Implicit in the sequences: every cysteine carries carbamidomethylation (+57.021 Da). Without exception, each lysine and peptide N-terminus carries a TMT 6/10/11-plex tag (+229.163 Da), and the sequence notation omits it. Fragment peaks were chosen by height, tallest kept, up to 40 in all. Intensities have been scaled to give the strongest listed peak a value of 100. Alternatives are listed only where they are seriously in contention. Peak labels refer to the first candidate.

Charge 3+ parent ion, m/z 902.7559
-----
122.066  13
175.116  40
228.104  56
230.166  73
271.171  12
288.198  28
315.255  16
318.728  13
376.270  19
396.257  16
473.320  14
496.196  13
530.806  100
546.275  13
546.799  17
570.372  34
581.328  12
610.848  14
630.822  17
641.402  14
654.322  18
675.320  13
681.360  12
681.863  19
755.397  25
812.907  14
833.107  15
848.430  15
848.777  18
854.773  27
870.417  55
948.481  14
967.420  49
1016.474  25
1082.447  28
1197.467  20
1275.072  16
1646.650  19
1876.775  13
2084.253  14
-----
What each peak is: y1 +R 175.116, y2 +I 288.198, y4 +EE 546.275, y5 +E 675.320, y7 +YE 967.420, y8 +D 1082.447, y9 +D 1197.467, y13 1646.650, b3++ +FKG 396.257, b6++ +PGD 530.806, b7++ +T 581.328, b9++ +SN 681.863, b10++ +F 755.397, b11++ +D 812.907, b12++ +D 870.417, b14++ +YE 1016.474, y2-NH3 271.171, intact tag 230.166
Proposed peptides:
* FKGPGDTSNFDDYEEEEIR	firm, 99%
Cleavages seen: 11 of 18 | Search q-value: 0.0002 | Protein match: cAMP-dependent protein kinase catalytic subunit alpha (Prkaca, P05132) | Protein positions: 319-337 | Taxon: Mus musculus | Observed mass: 2705.246 Da | Order not shown by the fragments: F1-G3, P4-D6, S8-N9, Y13-E14

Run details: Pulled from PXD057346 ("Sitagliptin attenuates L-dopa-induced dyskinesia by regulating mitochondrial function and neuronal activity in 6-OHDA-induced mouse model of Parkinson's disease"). Species sampled: Mus musculus. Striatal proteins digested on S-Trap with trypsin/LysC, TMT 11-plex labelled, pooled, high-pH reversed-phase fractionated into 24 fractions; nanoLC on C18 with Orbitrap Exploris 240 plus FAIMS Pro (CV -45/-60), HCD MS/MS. Recorded for this sample: run type: fraction series; material: striatum; mixed conditions: vehicle + L-dopa and sitagliptin + L-dopa; fraction: fraction 07. Digestion enzyme: trypsin. MS/MS on Orbitrap Exploris 240, fragmentation by HCD.